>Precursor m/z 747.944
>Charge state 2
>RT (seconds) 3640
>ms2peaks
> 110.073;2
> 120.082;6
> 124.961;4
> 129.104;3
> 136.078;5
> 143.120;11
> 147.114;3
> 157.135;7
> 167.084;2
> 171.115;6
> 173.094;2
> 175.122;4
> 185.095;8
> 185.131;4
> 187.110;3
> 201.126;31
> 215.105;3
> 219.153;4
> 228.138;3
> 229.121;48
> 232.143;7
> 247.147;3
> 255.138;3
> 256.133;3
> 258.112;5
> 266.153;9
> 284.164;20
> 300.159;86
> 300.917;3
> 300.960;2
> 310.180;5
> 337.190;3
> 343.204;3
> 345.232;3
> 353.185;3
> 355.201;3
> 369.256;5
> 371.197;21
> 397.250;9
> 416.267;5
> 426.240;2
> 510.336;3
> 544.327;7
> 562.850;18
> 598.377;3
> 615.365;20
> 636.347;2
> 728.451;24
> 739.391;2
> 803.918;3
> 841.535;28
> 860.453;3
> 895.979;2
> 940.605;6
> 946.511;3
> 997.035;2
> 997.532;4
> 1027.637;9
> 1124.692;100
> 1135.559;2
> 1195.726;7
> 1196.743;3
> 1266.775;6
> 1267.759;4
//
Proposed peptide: DIAAPSVIIAQAIGR 0.95 / DIAAPSVLIAQAIGR 0.05
These differ only by I and L, which have the same mass.
Modifications: none; Molecular formula: C66H115N19O20; Theoretical neutral mass: 1493.8566 Da; Share of listed intensity explained: 85%; Bonds covered: 13 of 14; Neutral mass: 1493.873 Da
Fragment assignments, assuming the first: 143.120 = internal IG-CO, 157.135 = internal IA-CO, 167.084 = internal PS-H2O, 171.115 = internal IG, 175.122 = y(1), 185.095 = internal PS, 185.131 = internal IA, 187.110 = internal SV, 201.126 = a(2), 229.121 = b(2), 232.143 = y(2), 256.133 = internal APS, 266.153 = internal PSV-H2O, 284.164 = internal PSV, 300.159 = b(3), 343.204 = a(4), 345.232 = y(3), 353.185 = b(4)-H2O, 355.201 = internal APSV, 371.197 = b(4), 397.250 = internal PSVI, 416.267 = y(4), 510.336 = internal PSVII, 544.327 = y(5), 562.850 = y(11)(2+), 615.365 = y(6), 636.347 = b(7)-H2O, 728.451 = y(7), 841.535 = y(8), 940.605 = y(9), 1027.637 = y(10), 1124.692 = y(11), 1195.726 = y(12), 1266.775 = y(13)

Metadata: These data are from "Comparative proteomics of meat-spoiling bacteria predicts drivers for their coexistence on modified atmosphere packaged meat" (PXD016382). Conditions of this sample: material: bacterial cells; medium: meat simulation medium; time: exponential growth phase. Proteolysis: trypsin. Mass spectrometer: Q Exactive HF-X. Fragmentation method: HCD.